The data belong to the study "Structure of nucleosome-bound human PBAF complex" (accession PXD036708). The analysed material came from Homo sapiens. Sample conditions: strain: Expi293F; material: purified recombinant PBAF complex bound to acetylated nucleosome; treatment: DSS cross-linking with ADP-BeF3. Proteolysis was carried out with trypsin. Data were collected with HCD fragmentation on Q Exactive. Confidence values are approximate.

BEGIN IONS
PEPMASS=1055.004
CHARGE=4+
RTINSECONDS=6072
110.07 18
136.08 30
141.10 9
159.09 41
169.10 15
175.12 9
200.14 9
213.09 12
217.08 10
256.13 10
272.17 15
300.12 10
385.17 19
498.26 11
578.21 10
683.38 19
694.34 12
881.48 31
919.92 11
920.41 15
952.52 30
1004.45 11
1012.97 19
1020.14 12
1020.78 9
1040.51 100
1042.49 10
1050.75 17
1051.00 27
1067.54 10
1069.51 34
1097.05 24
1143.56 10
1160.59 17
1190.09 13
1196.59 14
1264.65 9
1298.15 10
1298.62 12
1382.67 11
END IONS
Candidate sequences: {"QVLLHWGYYPDSYDTWIPASEIEASVEDAPTPEK[+57.0215]PR": "very low, 30%", "QVLLHWGYYPDSYDTWIPASEIEASVEDAPTPE[+57.0215]KPR": "very low, 10%"}
Same sequence; the site is what is uncertain.
Observed mass: 4215.987 Da
Matched peaks (best match): 110.07: imm H | 136.08: imm Y | 141.10: internal PA-CO | 159.09: imm W | 169.10: internal PA | 175.12: y1 | 200.14: a2 | 213.09: internal PD | 217.08: internal DT | 256.13: internal PAS | 272.17: y2 | 300.12: internal PDS | 385.17: internal PASE | 498.26: internal PASEI | 578.21: internal PDSYD | 683.38: y5 | 881.48: y7 | 919.92: b15++ | 920.41: b15++ iso1 | 952.52: y8 | 1004.45: b16-NH3++ | 1012.97: b16++ | 1040.51: y19++ | 1050.75: p-NH3++++ | 1051.00: p-NH3++++ iso1 | 1067.54: y9 | 1069.51: b17++ | 1097.05: y20++ | 1143.56: b9-NH3 | 1160.59: b9 | 1190.09: y21++ | 1196.59: y10 | 1382.67: y12